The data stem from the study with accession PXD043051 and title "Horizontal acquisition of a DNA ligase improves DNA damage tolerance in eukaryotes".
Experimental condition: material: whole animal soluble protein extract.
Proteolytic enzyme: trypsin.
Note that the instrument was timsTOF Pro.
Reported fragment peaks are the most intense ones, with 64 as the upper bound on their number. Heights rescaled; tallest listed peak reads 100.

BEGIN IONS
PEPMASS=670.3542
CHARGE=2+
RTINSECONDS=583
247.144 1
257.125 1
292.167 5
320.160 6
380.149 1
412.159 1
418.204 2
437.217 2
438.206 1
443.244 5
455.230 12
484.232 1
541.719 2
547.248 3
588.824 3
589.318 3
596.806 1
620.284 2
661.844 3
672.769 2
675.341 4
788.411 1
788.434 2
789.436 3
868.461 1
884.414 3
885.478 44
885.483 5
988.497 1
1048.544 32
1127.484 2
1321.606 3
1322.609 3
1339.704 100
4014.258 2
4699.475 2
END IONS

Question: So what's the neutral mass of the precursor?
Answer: 1338.694 Da, obtained as 2 × (m/z − 1.00728).

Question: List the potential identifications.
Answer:
* YKYPLKENER | 0.99

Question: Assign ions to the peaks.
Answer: 418.204 = y3, 547.248 = y4, 675.341 = y5, 788.434 = y6, 885.478 = y7, 443.244 = y7^2, 1048.544 = y8, 588.824 = y9^2, 292.167 = b2, 455.230 = b3, 868.461 = y7-17, 437.217 = b3-18, 438.206 = b3-17, 661.844 = p-17^2, 1339.704 = p

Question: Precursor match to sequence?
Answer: The calculated m/z comes out at 670.3539, for an error of +0.5 ppm.

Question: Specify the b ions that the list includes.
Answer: b2 and b3.

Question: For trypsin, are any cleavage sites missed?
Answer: Number missed: 2, directly after K2 and K6.